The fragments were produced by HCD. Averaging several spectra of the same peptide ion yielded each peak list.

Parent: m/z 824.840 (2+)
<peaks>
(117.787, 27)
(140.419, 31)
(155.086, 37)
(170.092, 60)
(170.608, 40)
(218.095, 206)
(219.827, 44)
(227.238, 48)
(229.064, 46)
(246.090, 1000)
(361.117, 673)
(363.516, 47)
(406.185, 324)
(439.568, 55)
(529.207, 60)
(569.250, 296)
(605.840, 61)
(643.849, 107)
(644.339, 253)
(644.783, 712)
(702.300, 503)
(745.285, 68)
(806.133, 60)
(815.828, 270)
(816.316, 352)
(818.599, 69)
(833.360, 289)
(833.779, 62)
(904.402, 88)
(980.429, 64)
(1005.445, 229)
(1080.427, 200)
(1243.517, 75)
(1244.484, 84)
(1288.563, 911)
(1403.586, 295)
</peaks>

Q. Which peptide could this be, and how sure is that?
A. NMDPADTATYYC(+57.02)AR (near certain)

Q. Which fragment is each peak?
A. a2 (218.095); b2-NH3 (229.064); b2 (246.090); b3 (361.117); y3 (406.185); b5 (529.207); y4 (569.250); y11^2 (644.783); y12^2 (702.300); b7 (745.285); parent-H2O^2 (815.828); b8 (816.316); y6 (833.360); y7 (904.402); y8 (1005.445); b10 (1080.427); y11 (1288.563); y12 (1403.586)

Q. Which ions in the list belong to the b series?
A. b2, b3, b5, b7, b8 and b10.

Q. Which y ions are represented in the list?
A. y3, y4, y6, y7, y8, y11 and y12.

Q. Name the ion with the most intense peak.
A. The peak at m/z 246.090 comes from b2, that is, the first 2 residues (NM), charge 1+.